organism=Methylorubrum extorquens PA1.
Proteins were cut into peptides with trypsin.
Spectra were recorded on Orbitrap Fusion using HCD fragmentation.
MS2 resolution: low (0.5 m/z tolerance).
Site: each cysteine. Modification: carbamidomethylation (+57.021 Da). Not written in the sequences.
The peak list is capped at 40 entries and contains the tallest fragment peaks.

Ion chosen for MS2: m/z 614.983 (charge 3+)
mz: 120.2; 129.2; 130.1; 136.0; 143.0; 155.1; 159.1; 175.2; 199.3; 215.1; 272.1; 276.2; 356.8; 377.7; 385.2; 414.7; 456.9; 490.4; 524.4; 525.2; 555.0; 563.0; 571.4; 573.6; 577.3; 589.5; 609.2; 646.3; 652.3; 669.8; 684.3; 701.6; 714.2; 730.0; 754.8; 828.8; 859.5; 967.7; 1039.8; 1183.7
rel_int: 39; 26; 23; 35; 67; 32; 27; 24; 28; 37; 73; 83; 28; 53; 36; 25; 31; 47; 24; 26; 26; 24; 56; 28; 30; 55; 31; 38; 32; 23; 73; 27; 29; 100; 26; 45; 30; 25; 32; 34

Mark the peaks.
175.2 (y1); 276.2 (y2); 490.4 (y4); 684.3 (y6); 967.7 (y9); 701.6 (y13^2); 730.0 (y14^2); 143.0 (b2); 272.1 (b3); 385.2 (b4); 571.4 (b6 or b12-H2O^2); 120.2 (immonium F)

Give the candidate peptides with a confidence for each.
AAEIGESFAALVGHVDTR, 0.99

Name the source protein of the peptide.
Apolipoprotein A1/A4/E (TK0001_0848, A0A2N9AJV8), residues 1182 to 1199; number of other genes with the same peptide: 1.